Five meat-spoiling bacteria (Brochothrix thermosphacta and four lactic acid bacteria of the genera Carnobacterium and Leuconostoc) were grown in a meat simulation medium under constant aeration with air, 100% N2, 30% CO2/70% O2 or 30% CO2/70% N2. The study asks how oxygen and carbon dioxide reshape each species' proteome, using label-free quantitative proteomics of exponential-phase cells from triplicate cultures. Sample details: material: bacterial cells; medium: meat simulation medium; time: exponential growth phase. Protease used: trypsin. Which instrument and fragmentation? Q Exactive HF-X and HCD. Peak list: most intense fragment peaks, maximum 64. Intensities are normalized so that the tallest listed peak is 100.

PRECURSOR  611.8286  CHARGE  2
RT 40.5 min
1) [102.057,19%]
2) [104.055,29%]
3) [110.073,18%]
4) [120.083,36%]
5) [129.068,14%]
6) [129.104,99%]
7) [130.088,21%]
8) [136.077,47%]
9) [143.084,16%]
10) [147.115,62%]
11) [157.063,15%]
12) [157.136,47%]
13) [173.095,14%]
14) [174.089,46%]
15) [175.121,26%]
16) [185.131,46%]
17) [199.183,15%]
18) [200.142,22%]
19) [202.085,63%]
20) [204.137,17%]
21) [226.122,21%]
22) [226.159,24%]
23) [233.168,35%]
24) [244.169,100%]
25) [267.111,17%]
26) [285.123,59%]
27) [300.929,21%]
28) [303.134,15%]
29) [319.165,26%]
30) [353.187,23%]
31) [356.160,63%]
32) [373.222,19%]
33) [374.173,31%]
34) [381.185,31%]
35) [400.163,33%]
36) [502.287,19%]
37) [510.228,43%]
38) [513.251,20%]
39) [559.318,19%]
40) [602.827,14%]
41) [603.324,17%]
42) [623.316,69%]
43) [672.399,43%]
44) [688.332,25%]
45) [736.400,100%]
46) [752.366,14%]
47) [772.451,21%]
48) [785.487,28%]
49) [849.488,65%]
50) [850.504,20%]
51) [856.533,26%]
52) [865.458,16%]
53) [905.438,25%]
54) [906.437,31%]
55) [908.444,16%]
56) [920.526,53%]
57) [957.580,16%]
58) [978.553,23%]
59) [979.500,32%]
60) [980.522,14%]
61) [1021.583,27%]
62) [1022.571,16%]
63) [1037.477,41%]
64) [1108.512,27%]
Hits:
1. NSTAIILEM[Oxidation]SK: 0.99
Monoisotopic mass: 1221.6275 Da
Error: +12.4 ppm
Matched intensity: 51%
Order taken from the database: N1-S2, M9-S10
Ions assigned:
102.057 imm E
104.055 imm M
129.104 y1-H2O+
130.088 y1-NH3+
147.115 y1+
174.089 a2+
202.085 b2+
285.123 b3-H2O+
303.134 b3+
356.160 b4-H2O+
374.173 b4+
381.185 y3+
502.287 y9-H2O++
510.228 y4+
559.318 y5-CH4SO+
602.827 precursor-H2O++
603.324 precursor-H2O++ 13C
623.316 y5+
672.399 y6-CH4SO+
736.400 y6+
785.487 y7-CH4SO+
849.488 y7+
920.526 y8+
957.580 y9-CH4SO+
1021.583 y9+